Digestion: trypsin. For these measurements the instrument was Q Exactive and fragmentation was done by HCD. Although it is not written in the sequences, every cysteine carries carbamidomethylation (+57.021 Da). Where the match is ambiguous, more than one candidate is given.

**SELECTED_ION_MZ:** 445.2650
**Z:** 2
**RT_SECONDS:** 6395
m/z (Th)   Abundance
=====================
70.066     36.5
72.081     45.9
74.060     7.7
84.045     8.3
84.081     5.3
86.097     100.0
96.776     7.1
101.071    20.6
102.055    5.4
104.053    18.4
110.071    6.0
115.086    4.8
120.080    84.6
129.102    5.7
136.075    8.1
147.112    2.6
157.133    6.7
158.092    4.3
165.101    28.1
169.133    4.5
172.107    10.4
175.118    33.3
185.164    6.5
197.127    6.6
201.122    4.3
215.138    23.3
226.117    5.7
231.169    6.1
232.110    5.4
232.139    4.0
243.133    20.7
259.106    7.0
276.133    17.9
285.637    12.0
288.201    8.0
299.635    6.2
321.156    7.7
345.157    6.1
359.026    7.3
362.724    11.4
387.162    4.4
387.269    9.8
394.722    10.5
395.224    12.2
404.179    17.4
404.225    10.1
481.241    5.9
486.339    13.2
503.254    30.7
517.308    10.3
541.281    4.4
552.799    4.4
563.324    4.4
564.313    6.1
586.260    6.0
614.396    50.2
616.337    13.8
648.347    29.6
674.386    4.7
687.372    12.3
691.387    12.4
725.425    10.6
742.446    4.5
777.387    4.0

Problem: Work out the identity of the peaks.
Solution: 175.118 (y1), 288.201 (y2), 387.269 (y3), 486.339 (y4), 614.396 (y5), 742.446 (y6), 276.133 (b2), 503.254 (b4), 158.092 (y1-NH3), 725.425 (y6-NH3), 259.106 (b2-NH3), 387.162 (b3-NH3), 72.081 (immonium V), 84.045 (immonium Q-NH3), 86.097 (immonium L/I), 101.071 (immonium Q), 120.080 (immonium F)

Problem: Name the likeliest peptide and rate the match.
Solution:
1. FQQVVIR (high, 99%)

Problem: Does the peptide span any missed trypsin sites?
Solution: No, none.

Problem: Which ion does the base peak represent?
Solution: mz=86.097; ion=immonium L/I; description=the immonium ion of leucine or isoleucine

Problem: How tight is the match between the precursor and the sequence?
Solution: We calculate m/z 445.2663, so the error is -3.0 ppm.